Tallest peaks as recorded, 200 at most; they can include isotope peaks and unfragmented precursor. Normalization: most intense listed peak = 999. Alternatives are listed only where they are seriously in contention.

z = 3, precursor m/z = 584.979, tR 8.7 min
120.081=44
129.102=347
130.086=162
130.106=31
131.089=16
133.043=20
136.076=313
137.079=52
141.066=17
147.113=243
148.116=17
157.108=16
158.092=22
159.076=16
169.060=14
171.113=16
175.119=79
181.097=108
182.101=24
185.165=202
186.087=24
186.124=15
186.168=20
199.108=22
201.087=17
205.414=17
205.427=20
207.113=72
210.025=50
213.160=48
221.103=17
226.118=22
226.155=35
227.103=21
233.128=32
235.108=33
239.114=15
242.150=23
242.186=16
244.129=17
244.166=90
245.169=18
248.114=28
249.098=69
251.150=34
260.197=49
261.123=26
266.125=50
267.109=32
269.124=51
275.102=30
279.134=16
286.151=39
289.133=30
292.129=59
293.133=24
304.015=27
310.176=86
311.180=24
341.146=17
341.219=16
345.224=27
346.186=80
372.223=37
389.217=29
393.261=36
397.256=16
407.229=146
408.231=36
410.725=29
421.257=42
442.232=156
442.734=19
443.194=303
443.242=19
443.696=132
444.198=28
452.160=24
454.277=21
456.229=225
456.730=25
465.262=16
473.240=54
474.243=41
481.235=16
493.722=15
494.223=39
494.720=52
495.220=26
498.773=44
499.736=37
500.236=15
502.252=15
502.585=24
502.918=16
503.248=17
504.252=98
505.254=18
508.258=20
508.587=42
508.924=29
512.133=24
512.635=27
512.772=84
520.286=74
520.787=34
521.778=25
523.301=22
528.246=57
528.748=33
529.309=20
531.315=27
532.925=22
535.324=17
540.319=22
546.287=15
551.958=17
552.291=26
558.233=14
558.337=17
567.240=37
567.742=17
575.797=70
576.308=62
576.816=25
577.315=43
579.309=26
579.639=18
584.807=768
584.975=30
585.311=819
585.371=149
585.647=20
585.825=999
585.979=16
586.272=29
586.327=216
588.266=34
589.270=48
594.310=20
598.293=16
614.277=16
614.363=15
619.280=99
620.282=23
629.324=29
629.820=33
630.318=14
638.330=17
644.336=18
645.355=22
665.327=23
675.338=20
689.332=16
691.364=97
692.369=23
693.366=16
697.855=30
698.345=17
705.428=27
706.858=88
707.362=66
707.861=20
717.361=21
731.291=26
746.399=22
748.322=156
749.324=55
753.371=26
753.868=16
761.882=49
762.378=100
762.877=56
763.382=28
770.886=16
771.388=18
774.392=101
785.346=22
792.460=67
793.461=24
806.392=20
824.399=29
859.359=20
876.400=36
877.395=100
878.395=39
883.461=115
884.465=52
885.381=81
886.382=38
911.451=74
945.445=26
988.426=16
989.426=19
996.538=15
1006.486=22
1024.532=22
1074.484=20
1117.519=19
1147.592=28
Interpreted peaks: 147.113 y(1), 310.176 y(2), 407.229 y(3), 535.324 y(4), 705.428 y(6), 792.460 y(7), 465.262 y(8)(2+), 1147.592 y(10), 638.330 y(11)(2+), 706.858 y(12)(2+), 770.886 y(13)(2+), 551.958 y(14)(3+), 213.160 b(2), 341.219 b(3), 481.235 b(8)(2+), 129.102 y(1)-18, 130.086 y(1)-17, 389.217 y(3)-18, 521.778 y(9)-18(2+), 629.324 y(11)-18(2+), 629.820 y(11)-17(2+), 697.855 y(12)-18(2+), 698.345 y(12)-17(2+), 761.882 y(13)-18(2+), 762.378 y(13)-17(2+), 806.392 b(7)-18, 185.165 a(2), 584.975 precursor(3+), 136.076 imm Y, 130.106 y(1)-18 M+1, 131.089 y(1)-17 M+1, 137.079 imm Y M+1, 148.116 y(1) M+1, 186.168 a(2) M+1, 311.180 y(2) M+1, 408.231 y(3) M+1, 552.291 y(14)(3+) M+1, 630.318 y(11)-17(2+) M+1, 707.362 y(12)(2+) M+1, 707.861 y(12)(2+) M+2, 762.877 y(13)-17(2+) M+1, 763.382 y(13)-17(2+) M+2, 771.388 y(13)(2+) M+1, 793.461 y(7) M+1
Top candidate: VIQHQSMHSGLKPYK
Posterior probability: 0.99
Mods: none
Molecular formula: C78H125N23O21S
Bonds covered: 12 of 14
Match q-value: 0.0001
Measured neutral mass: 1751.915 Da
Order not shown by the fragments: S6-M7, G10-L11
Another precursor seems to contribute: LGIHEDSQNR (2+, m/z 584.79): 171.113 b(2), 175.119 y(1), 421.257 b(4), 504.252 y(4), 619.280 y(5), 665.327 b(6), 748.322 y(6), 885.381 y(7)

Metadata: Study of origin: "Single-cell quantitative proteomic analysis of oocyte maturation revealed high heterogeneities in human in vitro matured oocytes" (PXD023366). This one is from Homo sapiens. Experimental condition: material: oocyte (single cell); time: metaphase II; treatment: in vitro maturation. Cleavage enzyme: trypsin. Instrument and fragmentation method: Q Exactive HF, HCD.